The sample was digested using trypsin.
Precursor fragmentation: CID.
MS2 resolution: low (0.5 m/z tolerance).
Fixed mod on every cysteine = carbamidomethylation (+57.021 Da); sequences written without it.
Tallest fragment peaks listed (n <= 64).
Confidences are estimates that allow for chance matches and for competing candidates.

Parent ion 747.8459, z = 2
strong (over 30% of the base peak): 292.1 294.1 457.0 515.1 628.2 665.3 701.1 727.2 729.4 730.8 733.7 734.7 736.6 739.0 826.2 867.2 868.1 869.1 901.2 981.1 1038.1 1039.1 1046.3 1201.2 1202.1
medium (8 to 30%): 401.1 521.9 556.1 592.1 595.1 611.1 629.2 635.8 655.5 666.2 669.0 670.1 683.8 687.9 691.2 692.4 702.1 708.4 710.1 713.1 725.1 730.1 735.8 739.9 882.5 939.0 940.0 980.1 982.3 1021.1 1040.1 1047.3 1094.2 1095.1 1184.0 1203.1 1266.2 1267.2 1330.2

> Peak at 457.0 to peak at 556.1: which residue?
The step is 99.1; valine (V) has residue mass 99.1 and matches it.

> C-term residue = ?
Phenylalanine (F)

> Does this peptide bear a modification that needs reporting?
None.

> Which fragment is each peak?
y2 at 294.1, y3 at 457.0, y4 at 556.1, y8 at 1046.3, y10 at 1266.2, b8 at 939.0, b9 at 1038.1, b10 at 1201.2, b11 2+ at 665.3, y5-H2O at 669.0, p-H2O 2+ at 739.0, b8 isotope at 940.0, b9 isotope at 1039.1, y8 isotope at 1047.3, b10 isotope at 1202.1

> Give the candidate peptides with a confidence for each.
  DLGYTEEMVYKF	high, 98%

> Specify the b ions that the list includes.
b8, b9, b10 and b11.

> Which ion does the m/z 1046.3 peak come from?
m/z 1046.3 is assigned as y8, that is, the last 8 residues (TEEMVYKF), charge 1+.